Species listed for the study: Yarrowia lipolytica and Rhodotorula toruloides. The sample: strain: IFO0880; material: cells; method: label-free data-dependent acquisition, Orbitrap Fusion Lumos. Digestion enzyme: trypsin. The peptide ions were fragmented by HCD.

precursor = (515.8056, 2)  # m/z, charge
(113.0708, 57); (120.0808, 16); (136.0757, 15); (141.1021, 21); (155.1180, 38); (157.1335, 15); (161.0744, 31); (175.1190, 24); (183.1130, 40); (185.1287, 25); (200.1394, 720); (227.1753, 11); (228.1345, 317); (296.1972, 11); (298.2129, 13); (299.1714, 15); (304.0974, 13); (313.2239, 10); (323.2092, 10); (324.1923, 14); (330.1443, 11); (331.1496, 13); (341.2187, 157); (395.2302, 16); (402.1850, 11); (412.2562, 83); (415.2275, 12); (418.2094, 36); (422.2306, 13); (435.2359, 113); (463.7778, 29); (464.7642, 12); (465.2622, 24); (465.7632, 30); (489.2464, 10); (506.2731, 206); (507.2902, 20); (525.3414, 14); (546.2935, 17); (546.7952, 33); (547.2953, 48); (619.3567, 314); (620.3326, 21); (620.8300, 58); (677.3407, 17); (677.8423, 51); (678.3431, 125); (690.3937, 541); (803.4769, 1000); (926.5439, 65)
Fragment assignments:
- 175.1190: y1 +R
- 435.2359: y3 +PY
- 506.2731: y4 +A
- 619.3567: y5 +L
- 690.3937: y6 +A
- 803.4769: y7 +L
- 228.1345: b2 +NI
- 341.2187: b3 +L
- 412.2562: b4 +A
- 525.3414: b5 +L
- 418.2094: y3-NH3
- 489.2464: y4-NH3
- 323.2092: b3-H2O
- 324.1923: b3-NH3
- 395.2302: b4-NH3
- 200.1394: a2
- 313.2239: a3
- 507.2902: prec-NH3²⁺
- 157.1335: int. LA-CO
- 185.1287: int. LA
- 227.1753: int. IL
- 298.2129: int. ILA
- 136.0757: imm. Y
Best hit: NILALAPYR (65%); alternatively NIIALAPYR (35%)
These differ only by I and L, which have the same mass.
Observed mass: 1029.597 Da